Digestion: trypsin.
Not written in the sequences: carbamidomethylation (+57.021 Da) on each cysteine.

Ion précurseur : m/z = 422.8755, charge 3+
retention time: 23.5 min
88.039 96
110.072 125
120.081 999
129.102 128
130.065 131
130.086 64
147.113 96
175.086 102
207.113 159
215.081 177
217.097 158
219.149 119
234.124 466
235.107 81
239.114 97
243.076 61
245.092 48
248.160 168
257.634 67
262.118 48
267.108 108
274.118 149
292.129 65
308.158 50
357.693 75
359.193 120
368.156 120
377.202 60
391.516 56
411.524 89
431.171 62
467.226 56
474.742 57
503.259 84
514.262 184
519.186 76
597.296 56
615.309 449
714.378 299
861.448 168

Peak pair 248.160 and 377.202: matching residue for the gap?
Subtraction gives 129.042, which matches the residue mass of glutamate (E) (129.043).

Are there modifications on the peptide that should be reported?
Modifications to report: none.

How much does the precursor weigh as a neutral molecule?
1265.605 Da, obtained as 3 × (m/z − 1.00728).

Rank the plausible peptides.
NFGSFVTHETK (firm)

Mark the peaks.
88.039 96 n/a
110.072 125 imm H
120.081 999 imm F
129.102 128 y1-18
130.065 131 n/a
130.086 64 y1-17
147.113 96 y1
175.086 102 n/a
207.113 159 internal-SF-28
215.081 177 n/a
217.097 158 internal-SF-18
219.149 119 n/a
234.124 466 a2
235.107 81 internal-SF
239.114 97 internal-TH
243.076 61 n/a
245.092 48 b2-17
248.160 168 y2
257.634 67 y4(2+)
262.118 48 b2
267.108 108 internal-HE
274.118 149 internal-FGS-18
292.129 65 internal-FGS
308.158 50 y5(2+)
357.693 75 y6(2+)
359.193 120 y3-18
368.156 120 internal-THE
377.202 60 y3
391.516 56 n/a
411.524 89 n/a
431.171 62 n/a
467.226 56 internal-VTHE
474.742 57 y8(2+)
503.259 84 n/a
514.262 184 y4
519.186 76 n/a
597.296 56 y5-18
615.309 449 y5
714.378 299 y6
861.448 168 y7

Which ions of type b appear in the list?
b2.